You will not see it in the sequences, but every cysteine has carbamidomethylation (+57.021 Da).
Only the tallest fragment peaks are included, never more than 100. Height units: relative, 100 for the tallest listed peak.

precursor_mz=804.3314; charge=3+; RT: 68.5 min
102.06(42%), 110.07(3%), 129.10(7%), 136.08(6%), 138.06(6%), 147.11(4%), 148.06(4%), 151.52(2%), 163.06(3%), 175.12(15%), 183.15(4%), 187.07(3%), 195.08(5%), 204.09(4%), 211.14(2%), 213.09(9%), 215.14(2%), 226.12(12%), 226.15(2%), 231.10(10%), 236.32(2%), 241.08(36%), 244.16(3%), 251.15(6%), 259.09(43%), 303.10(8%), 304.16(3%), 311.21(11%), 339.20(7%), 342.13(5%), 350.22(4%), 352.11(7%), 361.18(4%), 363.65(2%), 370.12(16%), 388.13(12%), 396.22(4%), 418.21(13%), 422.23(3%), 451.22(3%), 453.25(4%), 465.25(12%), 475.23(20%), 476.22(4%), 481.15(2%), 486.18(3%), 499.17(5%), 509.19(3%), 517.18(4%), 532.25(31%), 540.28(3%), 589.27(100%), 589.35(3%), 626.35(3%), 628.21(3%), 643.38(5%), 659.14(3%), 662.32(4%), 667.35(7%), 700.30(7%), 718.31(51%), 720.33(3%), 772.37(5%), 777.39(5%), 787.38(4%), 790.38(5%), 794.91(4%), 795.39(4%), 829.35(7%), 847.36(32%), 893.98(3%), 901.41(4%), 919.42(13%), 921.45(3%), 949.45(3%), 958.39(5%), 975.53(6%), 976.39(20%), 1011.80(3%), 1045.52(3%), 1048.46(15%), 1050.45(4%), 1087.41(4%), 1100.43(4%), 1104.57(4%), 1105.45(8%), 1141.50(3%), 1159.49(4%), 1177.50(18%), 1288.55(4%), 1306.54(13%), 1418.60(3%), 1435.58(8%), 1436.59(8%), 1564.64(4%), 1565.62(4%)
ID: AGPLGGSSYEEEEEEEEGGGGGER
Chance of being right: 99%
Not ruled out: none
Molecular formula: C96H143N27O46
Precursor error: +1.8 ppm
Share of listed intensity explained: 74%
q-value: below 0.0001
Source protein: Nectin-1 (NECTIN1, Q15223)
Order taken from the database: A1-P3, S8-Y9
Assigned peaks:
102.06  immonium E
136.08  immonium Y
175.12  y1
187.07  int(EG)
226.12  b3
231.10  int(EE-CO)
241.08  int(EE-H2O)
259.09  int(EE)
304.16  y2
311.21  a4
339.20  b4
361.18  y3
370.12  int(EEE-H2O)
388.13  int(EEE)
396.22  b5
418.21  y4
453.25  b6
475.23  y5
509.19  int(SYEE)
517.18  int(EEEE)
532.25  y6
540.28  b7
589.27  y7
700.30  y8-H2O
718.31  y8
772.37  b9-H2O
790.38  b9
829.35  y9-H2O
847.36  y9
901.41  b10-H2O
919.42  b10
958.39  y10-H2O
976.39  y10
1048.46  b11
1105.45  y11
1159.49  b12-H2O
1177.50  b12
1288.55  b13-H2O
1306.54  b13
1435.58  b14
1436.59  b14 isotope
1564.64  b15

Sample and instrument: Species sampled: Homo sapiens. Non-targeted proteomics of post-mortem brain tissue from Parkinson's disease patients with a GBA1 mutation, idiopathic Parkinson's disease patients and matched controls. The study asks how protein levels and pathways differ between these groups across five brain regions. Sample conditions: material: brain tissue; clinical group: idiopathic Parkinson's disease. Digestion of the proteins employed trypsin. Instrument: Q Exactive HF, HCD.